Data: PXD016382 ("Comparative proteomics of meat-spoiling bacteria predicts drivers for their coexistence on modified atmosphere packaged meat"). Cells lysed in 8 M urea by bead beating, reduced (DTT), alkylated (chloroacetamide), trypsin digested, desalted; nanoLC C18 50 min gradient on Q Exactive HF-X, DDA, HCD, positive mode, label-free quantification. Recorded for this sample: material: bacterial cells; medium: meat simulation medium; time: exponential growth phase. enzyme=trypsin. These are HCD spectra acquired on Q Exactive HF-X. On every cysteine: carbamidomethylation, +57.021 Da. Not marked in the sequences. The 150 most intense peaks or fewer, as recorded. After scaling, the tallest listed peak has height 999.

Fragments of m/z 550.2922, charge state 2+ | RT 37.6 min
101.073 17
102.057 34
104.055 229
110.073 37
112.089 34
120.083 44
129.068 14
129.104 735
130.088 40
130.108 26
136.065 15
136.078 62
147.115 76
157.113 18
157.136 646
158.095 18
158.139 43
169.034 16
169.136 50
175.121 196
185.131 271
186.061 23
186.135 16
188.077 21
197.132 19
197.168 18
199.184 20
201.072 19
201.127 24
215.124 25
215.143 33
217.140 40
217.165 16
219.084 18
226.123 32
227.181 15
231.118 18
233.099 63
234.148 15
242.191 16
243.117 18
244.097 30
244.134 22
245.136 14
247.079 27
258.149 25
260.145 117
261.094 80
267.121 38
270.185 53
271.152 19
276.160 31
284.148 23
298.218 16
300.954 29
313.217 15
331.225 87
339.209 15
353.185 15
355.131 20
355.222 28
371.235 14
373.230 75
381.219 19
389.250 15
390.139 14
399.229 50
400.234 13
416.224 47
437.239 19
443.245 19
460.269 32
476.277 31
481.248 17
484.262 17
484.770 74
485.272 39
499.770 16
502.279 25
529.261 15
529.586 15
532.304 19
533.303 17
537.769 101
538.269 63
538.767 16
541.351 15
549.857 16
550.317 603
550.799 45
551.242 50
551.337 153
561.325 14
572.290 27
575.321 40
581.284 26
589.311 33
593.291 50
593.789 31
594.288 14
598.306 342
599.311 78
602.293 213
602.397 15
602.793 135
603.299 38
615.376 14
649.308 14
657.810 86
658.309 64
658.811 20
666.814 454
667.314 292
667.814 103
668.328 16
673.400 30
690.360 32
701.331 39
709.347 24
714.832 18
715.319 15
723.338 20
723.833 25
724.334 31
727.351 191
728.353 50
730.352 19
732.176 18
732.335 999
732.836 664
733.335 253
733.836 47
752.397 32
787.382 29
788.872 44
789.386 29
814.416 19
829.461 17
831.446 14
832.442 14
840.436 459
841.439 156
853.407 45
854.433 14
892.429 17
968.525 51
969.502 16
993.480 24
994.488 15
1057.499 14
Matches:
#1 MKLEPYYR - confident
Formula: C51H78N12O13S; Protein: Acyl-CoA thioesterase (RAK27_10005, A0AAW9JWJ9); Species: Carnobacterium maltaromaticum; Precursor neutral mass: 1098.570 Da; Residues the ladder does not order: P5-Y7
What each peak is:
ion	m/z
immonium E	102.057
immonium M	104.055
immonium R-NH3	112.089
immonium Y	136.078
y1-NH3	158.095
y1	175.121
b2-NH3	243.117
b2	260.145
b3-H2O	355.222
internal KLE	371.235
b3	373.230
b4-H2O	484.262
y7 2+	484.770
y7 2+ 13C	485.272
b4	502.279
y4-NH3	581.284
y4	598.306
y4 13C	599.311
y5	727.351
y5 13C	728.353
y6	840.436
y6 13C	841.439
y7	968.525